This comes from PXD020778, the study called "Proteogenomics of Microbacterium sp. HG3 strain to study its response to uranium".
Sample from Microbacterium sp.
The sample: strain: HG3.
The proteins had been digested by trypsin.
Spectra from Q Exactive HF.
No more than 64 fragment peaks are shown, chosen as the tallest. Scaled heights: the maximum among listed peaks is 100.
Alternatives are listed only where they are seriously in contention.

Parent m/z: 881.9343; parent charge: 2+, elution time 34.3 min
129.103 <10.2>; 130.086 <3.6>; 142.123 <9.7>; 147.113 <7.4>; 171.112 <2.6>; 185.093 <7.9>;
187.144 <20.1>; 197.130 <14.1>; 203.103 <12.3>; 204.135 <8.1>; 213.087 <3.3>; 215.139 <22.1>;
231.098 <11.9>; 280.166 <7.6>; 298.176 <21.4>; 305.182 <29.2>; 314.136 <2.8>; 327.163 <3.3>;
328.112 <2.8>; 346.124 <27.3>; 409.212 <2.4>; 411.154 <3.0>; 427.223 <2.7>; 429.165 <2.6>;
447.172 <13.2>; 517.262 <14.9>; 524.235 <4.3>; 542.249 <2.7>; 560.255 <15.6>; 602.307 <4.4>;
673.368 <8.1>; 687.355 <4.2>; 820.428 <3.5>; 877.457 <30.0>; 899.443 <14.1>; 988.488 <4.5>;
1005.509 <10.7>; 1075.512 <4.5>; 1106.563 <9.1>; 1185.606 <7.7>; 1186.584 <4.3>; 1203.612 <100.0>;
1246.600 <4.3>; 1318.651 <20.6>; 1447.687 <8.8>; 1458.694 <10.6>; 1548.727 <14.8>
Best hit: ITTEDPTQGFRPDTGK
P(correct): 99%
Alternative assignments: none found
PTMs: none | Formula: C75H119N21O28 | Error: +0.4 ppm | Explained intensity: 90% | Bond coverage: 13 of 15
Assignments:
129.103 <10.2> "y1-H2O"; 130.086 <3.6> "y1-NH3"; 142.123 <9.7> "none"; 147.113 <7.4> "y1"; 171.112 <2.6> "none"; 185.093 <7.9> "internal DP-CO";
187.144 <20.1> "a2"; 197.130 <14.1> "b2-H2O"; 203.103 <12.3> "internal TT"; 204.135 <8.1> "y2"; 213.087 <3.3> "internal DP"; 215.139 <22.1> "b2";
231.098 <11.9> "internal TE"; 280.166 <7.6> "none"; 298.176 <21.4> "b3-H2O"; 305.182 <29.2> "y3"; 314.136 <2.8> "internal DPT"; 327.163 <3.3> "none";
328.112 <2.8> "internal TED-H2O"; 346.124 <27.3> "internal TED"; 409.212 <2.4> "none"; 411.154 <3.0> "none"; 427.223 <2.7> "b4-H2O"; 429.165 <2.6> "none";
447.172 <13.2> "internal TTED"; 517.262 <14.9> "y5"; 524.235 <4.3> "none"; 542.249 <2.7> "b5-H2O"; 560.255 <15.6> "b5"; 602.307 <4.4> "y11^2+";
673.368 <8.1> "y6"; 687.355 <4.2> "internal PTQGFR"; 820.428 <3.5> "y7"; 877.457 <30.0> "y8"; 899.443 <14.1> "none"; 988.488 <4.5> "y9-NH3";
1005.509 <10.7> "y9"; 1075.512 <4.5> "none"; 1106.563 <9.1> "y10"; 1185.606 <7.7> "y11-H2O"; 1186.584 <4.3> "y11-NH3"; 1203.612 <100.0> "y11";
1246.600 <4.3> "b11"; 1318.651 <20.6> "y12"; 1447.687 <8.8> "y13"; 1458.694 <10.6> "b13"; 1548.727 <14.8> "y14"